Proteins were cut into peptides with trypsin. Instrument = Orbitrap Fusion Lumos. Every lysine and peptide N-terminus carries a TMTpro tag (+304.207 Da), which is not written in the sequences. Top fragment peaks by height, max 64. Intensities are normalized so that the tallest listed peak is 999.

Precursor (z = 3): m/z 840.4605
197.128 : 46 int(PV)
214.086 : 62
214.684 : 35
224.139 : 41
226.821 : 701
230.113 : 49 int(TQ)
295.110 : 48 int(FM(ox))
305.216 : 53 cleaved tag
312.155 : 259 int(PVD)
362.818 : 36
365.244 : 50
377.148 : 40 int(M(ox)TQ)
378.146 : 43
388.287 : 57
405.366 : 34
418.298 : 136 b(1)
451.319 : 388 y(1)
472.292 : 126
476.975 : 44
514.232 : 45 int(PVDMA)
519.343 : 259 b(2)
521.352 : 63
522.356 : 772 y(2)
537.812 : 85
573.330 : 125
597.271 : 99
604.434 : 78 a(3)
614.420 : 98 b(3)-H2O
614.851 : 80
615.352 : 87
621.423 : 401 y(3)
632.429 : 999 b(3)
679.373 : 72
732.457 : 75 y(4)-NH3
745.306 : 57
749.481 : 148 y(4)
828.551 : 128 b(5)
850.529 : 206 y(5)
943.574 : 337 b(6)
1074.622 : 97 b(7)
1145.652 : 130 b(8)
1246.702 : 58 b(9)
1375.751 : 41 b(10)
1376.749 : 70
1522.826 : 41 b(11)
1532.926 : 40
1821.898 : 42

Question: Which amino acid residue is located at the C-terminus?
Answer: Lysine, K.

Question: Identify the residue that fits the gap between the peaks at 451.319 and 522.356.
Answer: The gap is 71.037, which matches alanine (A), residue mass 71.037.

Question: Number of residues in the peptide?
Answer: It contains 17 residues.

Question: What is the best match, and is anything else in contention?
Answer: LTIPVDMATEFM(ox)TQVAK
Reliability: secure, 99%